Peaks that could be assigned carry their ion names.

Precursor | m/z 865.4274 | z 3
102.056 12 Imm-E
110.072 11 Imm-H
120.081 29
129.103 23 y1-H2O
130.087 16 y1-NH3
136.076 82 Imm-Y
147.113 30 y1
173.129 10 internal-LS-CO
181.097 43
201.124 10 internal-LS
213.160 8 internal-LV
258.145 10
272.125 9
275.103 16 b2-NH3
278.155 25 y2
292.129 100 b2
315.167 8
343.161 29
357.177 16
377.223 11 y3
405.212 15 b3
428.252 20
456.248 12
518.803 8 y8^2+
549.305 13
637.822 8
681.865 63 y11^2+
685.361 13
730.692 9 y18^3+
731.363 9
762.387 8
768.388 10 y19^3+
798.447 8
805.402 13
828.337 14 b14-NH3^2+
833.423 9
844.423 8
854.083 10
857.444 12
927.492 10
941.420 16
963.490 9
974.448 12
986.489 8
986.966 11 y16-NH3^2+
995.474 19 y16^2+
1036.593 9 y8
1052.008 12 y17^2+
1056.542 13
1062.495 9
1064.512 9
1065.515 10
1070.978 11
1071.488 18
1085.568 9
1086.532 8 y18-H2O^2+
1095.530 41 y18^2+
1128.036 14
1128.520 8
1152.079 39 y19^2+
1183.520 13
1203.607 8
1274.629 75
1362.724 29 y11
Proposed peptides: {"YQLSIH[+15.9949]ETEDPNDNRYLLVMK": "less likely, 35%", "something else": "more likely than not, 65%"}

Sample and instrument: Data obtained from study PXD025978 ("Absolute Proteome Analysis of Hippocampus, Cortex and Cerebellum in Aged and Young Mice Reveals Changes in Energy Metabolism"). In terms of species, the sample is from Mus musculus. Conditions of this sample: strain: C57BL/10J; extract: SDS lysate, MED FASP LysC and trypsin digest. Digestion enzyme: trypsin. Note that the data were acquired on Q Exactive HF with HCD fragmentation.